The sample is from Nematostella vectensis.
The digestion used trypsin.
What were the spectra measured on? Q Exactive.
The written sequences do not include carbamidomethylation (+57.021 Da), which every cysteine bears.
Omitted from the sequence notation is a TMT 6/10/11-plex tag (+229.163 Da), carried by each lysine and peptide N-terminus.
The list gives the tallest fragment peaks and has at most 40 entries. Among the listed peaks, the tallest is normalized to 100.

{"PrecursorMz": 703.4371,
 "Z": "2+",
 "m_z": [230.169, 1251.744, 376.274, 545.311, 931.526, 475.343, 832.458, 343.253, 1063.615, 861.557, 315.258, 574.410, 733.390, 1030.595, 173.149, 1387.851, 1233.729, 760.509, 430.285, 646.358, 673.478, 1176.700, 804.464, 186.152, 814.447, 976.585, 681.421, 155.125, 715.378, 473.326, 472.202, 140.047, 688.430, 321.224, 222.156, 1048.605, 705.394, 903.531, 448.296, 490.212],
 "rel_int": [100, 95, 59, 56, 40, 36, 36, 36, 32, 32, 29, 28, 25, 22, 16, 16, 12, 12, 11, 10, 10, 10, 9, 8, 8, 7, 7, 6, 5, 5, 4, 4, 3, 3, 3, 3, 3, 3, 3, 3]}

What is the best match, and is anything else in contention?
ISDTSVVVK [0.99]

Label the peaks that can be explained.
y1	376.27
y2	475.34
y3	574.41
y4	673.48
y5	760.51
y6	861.56
y7	976.59
y8	1063.62
b1	343.25
b2	430.29
b3	545.31
b4	646.36
b5	733.39
b6	832.46
b7	931.53
b8	1030.60
b5-H2O	715.38
b6-H2O	814.45
a1	315.26
a5	705.39
a6	804.46
a7	903.53
cleaved tag	230.17

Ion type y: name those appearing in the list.
y1, y2, y3, y4, y5, y6, y7 and y8.

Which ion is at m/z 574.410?
m/z 574.410, ion y3, the last 3 residues (VVK), charge 1+.